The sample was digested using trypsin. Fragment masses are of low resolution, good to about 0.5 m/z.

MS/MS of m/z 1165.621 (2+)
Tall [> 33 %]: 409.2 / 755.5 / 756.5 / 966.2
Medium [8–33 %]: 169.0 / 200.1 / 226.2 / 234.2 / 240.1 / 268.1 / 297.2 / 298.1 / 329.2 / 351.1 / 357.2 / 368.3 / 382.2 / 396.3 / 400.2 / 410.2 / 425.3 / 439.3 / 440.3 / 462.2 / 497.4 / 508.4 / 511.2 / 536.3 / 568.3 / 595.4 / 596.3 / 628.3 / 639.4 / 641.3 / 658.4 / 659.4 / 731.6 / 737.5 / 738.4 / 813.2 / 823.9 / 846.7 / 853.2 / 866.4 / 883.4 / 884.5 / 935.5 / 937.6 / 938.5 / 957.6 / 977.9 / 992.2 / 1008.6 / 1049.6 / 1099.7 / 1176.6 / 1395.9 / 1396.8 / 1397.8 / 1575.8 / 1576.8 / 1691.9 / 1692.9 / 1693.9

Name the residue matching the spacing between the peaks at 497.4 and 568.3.
A gap of 70.9 fits alanine (A), residue mass 71.0.

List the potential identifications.
AKAEPAAPQAPAKSQEPPVDLSK
Conf.: almost certain

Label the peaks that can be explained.
b2 200.1
y2 234.2
y3-H2O 329.2
b4-H2O 382.2
b4 400.2
y4 462.2
b5 497.4
b6 568.3
b7 639.4
y6 658.4
y7-H2O 737.5
y7 755.5
y7+i 756.5
y16²⁺ 846.7
y8 884.5
b10 935.5
y19²⁺ 966.2
y10 1099.7
y13 1395.9
y13+i 1396.8
b16 1575.8
y16 1691.9
y16+i 1692.9

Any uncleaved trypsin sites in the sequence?
Number missed: 2, directly after K2 and K13.

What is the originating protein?
Myosin light chain 6B (Myl6b, Q8CI43), residues 33 to 55.